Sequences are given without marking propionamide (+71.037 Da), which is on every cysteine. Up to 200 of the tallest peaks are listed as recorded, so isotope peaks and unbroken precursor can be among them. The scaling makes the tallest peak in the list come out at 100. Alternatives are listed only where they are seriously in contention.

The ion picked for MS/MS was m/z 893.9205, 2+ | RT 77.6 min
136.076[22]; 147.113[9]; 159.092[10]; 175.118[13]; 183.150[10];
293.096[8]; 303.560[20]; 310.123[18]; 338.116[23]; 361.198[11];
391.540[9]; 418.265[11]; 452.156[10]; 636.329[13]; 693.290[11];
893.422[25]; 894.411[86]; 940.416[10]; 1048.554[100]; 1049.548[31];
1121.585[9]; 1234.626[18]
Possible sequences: {"YCNTWPMAISMLASK": 0.99}
Mods: only the fixed ones; Formula: C79H123N19O22S3; Share of listed intensity explained: 49%; Cleavages seen: 7 of 14; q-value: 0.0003; Protein match: Sorbitol dehydrogenase (SORD, Q58D31); Order not fixed by the main ion series: Y1-C2, P6-I9, S10-M11, L12-S14
Annotated peaks:
* 147.113 = y1
* 418.265 = y4
* 636.329 = y6
* 1048.554 = y10
* 1234.626 = y11
* 338.116 = b2
* 452.156 = b3
* 310.123 = a2
* 136.076 = imm(Y)
* 159.092 = imm(W)

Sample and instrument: The sample comes from Bos taurus. Conditions of this sample: strain: German Holstein; material: kidney cortex and medulla; medium: total mixed ration, 15% crude protein. Protease for the digest: trypsin. Spectrometer: Q Exactive HF.